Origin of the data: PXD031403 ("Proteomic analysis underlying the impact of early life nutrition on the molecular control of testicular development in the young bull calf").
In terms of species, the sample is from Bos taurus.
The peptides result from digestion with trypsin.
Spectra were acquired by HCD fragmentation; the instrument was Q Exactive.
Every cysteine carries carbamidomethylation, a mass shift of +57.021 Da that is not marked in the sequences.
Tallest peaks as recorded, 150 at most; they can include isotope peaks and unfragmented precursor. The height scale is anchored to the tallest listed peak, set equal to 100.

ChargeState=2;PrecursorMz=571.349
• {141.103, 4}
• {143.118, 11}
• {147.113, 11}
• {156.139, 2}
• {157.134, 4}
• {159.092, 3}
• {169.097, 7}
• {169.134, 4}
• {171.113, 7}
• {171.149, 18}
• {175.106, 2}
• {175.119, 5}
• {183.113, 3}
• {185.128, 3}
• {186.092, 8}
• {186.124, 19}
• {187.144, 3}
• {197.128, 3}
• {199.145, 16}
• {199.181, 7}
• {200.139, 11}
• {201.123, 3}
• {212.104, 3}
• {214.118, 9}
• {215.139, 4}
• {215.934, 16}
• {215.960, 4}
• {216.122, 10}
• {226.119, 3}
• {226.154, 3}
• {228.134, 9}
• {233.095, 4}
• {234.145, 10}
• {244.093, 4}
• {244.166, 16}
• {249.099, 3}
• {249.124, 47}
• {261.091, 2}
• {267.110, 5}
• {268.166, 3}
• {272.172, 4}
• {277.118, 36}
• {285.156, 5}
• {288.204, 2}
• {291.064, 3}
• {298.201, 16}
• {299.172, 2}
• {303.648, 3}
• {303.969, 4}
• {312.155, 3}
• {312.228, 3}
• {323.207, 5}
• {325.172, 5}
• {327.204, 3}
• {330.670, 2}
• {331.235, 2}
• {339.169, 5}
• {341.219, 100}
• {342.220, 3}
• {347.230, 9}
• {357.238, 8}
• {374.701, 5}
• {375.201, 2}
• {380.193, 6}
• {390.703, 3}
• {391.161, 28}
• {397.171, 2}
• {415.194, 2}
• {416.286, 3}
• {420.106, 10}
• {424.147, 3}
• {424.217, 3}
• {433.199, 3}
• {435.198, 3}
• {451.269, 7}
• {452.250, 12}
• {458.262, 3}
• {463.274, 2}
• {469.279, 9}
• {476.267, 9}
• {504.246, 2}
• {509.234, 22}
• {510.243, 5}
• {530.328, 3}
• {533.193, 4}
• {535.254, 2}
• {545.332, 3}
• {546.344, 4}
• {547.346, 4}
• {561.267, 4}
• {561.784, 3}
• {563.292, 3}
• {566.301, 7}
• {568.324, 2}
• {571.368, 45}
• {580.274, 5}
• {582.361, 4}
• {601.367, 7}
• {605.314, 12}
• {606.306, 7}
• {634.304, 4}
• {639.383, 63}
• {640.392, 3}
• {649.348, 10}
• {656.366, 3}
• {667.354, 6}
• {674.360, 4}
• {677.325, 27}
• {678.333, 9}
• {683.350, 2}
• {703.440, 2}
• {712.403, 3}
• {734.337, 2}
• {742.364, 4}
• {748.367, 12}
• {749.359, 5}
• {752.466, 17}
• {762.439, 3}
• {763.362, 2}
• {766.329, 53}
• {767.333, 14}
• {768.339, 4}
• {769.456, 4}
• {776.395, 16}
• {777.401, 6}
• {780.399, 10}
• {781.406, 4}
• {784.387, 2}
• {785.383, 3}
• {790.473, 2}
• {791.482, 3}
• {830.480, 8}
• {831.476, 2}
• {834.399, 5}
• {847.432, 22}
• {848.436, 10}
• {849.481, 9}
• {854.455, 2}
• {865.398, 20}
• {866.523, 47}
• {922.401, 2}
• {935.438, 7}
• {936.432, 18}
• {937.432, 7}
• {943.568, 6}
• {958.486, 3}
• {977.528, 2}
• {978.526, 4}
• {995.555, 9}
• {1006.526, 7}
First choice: VVLTQANKLGV, probability 0.90
Mods: none
Chemical formula: C51H92N14O15
Share of listed intensity explained: 6%
Protein: Protein transport protein Sec31A (SEC31A, A0AAA9SZZ0)
Residues: 1243-1253
Residues the ladder does not order: T4-Q5, K8-L9, G10-V11
Marked peaks: 171.15 -> a2 | 199.15 -> b2 | 830.48 -> y8 | 601.37 -> y6 | 943.57 -> y9 | 312.23 -> b3 | 530.33 -> y5 | 416.29 -> y4 | 712.40 -> y7-17 | 463.27 -> y9-18^2+ | 175.11 -> y2